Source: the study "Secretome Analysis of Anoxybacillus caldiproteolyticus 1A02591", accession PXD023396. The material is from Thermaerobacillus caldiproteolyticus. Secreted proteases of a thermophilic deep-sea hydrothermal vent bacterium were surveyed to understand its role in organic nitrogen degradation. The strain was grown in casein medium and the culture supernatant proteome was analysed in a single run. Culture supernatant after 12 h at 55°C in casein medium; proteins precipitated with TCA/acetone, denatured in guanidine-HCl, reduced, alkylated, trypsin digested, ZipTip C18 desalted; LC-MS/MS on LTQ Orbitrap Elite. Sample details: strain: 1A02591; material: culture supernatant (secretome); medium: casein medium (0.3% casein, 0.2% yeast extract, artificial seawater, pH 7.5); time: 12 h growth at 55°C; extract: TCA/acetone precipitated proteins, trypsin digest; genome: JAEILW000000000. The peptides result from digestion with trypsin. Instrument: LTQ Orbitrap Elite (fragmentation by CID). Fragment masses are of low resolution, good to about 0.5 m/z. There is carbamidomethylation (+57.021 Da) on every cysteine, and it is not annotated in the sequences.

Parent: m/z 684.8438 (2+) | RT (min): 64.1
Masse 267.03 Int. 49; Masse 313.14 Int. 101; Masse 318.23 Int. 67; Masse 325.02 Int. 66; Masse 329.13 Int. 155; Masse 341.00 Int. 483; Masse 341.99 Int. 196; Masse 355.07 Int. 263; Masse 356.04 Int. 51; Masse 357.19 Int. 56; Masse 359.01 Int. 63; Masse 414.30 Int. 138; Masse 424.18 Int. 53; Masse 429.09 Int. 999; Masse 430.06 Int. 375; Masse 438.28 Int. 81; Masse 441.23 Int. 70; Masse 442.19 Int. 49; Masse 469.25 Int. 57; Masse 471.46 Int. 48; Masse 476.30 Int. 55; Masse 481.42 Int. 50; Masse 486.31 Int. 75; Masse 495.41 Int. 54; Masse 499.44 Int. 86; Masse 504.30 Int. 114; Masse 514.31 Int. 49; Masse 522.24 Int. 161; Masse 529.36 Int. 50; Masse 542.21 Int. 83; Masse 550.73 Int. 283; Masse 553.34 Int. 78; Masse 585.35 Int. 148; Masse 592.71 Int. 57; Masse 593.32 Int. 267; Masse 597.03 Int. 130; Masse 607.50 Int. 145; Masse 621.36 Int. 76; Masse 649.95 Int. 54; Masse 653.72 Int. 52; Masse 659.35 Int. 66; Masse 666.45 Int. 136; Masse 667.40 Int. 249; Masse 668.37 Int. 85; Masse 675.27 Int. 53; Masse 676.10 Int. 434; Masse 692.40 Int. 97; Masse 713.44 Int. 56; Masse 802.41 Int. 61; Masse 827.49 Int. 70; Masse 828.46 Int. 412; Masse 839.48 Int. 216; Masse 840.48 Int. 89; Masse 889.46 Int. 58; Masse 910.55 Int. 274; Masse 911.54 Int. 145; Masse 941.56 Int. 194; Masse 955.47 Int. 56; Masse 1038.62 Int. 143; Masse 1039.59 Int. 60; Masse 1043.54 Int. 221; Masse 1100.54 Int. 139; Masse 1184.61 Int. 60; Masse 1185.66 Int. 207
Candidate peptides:
1. TGTAQAFYDGPIK 0.99
Modified residues: none
Theoretical neutral mass: 1367.6721 Da
Explained intensity: 22%
Cleavages seen: 7 of 12
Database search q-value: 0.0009
Protein match: Cell division protein FtsI/penicillin-binding protein 2 (HNR31_000240, A0A7W0BX04)
Measured neutral mass: 1367.673 Da
Identified fragments: 676.10 precursor-H2O^2, 910.55 y_8, 839.48 y_7, 911.54 y_8 isotope, 1038.62 y_9, 414.30 y_4, 597.03 y_11-H2O^2, 313.14 b_4-H2O, 692.40 y_6, 441.23 b_5-H2O, 659.35 b_7-H2O, 1039.59 y_9 isotope, 357.19 y_3, 955.47 b_9, 529.36 y_5